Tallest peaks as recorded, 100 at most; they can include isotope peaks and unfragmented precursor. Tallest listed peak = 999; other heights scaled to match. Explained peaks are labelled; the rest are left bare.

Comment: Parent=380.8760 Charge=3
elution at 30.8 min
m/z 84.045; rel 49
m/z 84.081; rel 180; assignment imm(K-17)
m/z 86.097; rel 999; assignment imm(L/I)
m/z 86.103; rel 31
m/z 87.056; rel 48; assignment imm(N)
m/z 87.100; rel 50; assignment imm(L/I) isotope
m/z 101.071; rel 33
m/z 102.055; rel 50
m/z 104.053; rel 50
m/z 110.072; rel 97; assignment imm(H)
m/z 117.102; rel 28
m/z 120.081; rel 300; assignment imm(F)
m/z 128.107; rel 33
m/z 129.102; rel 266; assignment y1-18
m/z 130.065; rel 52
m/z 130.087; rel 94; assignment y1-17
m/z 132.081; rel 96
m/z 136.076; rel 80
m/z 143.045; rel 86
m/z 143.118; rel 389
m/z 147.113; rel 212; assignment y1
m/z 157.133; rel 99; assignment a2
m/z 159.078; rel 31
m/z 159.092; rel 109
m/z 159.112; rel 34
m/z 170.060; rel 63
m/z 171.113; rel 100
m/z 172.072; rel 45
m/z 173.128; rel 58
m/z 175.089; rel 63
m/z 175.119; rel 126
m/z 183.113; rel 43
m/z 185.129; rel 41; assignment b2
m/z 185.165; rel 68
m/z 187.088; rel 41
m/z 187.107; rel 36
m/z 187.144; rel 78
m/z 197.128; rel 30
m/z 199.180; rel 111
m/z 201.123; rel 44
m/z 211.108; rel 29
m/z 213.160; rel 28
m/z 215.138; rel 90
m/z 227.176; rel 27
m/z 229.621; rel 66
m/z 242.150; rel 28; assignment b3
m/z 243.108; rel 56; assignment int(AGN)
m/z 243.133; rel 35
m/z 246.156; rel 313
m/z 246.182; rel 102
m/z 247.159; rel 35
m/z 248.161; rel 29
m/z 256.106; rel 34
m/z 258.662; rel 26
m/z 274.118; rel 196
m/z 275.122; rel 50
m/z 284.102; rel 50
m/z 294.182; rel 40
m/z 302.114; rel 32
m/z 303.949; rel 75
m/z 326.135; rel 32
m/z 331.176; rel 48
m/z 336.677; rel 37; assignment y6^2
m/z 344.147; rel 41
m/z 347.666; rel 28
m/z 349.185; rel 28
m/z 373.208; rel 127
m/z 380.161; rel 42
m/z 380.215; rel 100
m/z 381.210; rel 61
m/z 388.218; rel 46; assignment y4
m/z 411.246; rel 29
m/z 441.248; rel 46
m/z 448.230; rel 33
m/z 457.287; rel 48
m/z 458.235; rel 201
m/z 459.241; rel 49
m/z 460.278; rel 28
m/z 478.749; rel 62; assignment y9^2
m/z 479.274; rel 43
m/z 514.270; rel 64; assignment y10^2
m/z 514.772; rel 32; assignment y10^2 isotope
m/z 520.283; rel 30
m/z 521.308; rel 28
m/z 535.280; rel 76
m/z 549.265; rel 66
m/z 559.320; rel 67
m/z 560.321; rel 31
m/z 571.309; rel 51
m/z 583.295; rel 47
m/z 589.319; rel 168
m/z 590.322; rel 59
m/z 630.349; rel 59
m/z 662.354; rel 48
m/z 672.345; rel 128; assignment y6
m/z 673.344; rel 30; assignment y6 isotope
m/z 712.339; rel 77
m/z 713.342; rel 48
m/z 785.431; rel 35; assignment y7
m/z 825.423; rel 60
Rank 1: LAGNLHFSGPK (0.99)
Mods: none; Chemical formula: C52H81N15O14; Error: -2.3 ppm; Share of listed intensity explained: 36%; Bonds covered: 7 of 10; Residues whose order the peaks leave open: H6-F7, S8-P10

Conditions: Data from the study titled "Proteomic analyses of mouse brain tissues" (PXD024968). This sample is of Mus musculus origin. Proteins were subjected to digestion with trypsin. The instrument in this experiment was Q Exactive HF; ions were fragmented by HCD.